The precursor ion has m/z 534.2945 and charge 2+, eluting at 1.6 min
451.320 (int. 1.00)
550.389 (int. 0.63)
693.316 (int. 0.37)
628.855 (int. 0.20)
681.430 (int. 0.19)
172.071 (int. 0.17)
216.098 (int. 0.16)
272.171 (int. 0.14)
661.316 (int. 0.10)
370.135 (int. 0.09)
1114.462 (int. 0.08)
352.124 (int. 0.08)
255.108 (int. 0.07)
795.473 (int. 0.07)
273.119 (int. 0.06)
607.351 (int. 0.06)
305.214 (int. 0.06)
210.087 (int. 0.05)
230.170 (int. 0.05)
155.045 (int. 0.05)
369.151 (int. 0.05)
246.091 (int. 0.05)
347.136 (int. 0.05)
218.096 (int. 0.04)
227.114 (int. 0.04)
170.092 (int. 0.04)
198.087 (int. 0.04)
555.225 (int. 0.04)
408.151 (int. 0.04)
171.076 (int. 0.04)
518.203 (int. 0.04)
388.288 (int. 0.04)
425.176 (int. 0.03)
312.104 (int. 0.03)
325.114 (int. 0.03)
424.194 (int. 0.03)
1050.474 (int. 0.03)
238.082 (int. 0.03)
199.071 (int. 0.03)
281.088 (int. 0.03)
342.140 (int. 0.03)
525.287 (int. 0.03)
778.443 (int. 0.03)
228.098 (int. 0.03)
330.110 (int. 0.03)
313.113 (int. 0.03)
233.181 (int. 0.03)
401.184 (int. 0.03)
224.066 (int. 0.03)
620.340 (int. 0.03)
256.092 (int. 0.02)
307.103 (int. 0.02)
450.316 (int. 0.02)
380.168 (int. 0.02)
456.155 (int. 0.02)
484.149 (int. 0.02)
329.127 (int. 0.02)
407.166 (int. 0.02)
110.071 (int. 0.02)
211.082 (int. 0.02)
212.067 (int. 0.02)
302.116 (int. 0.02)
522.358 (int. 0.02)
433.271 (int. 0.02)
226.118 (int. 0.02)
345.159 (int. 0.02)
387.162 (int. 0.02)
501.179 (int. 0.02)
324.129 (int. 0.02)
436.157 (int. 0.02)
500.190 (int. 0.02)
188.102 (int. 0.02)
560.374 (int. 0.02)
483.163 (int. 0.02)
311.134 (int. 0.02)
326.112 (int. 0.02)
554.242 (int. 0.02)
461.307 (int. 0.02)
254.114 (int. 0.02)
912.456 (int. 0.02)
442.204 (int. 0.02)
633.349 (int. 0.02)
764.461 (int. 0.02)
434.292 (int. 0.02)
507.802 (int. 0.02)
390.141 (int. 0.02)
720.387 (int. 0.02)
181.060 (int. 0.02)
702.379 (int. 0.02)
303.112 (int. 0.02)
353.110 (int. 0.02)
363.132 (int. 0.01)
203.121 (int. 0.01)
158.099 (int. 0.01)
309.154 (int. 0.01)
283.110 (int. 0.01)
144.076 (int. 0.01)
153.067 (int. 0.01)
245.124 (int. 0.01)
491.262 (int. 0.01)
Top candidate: GNTNMVK[TMTpro] - 0.98
Mods: a TMTpro tag on K7 | Molecular formula: C38[13C]7H79N11[15N]2O14S | Mass error: -2.0 ppm | Share of listed intensity explained: 54% | Stretches of unproven order: G1-N2
Identified fragments: 451.320 is y1; 550.389 is y2; 681.430 is y3; 172.071 is b2; 216.098 is internal NT; 370.135 is b4-NH3; 255.108 is b3-H2O; 795.473 is y4; 273.119 is b3; 305.214 is cleaved tag; 155.045 is b2-NH3; 369.151 is b4-H2O; 246.091 is internal NM; 347.136 is internal TNM; 218.096 is internal NM-CO; 198.087 is internal NT-H2O; 518.203 is b5; 525.287 is p-H2O(2+); 778.443 is y4-NH3; 256.092 is b3-NH3; 329.127 is internal TNM-H2O; 345.159 is internal NMV; 387.162 is b4; 501.179 is b5-NH3; 500.190 is b5-H2O; 188.102 is internal NT-CO; 434.292 is y1-NH3; 144.076 is a2; 245.124 is a3

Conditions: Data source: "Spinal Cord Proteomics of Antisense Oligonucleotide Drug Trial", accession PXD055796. Origin (species): Homo sapiens. Experimental condition: run type: fraction series; material: spinal cord tissue; extract: high-pH reversed-phase peptide fraction; fraction: 54. Cleavage enzyme: trypsin. Which instrument and fragmentation? Orbitrap Astral and HCD.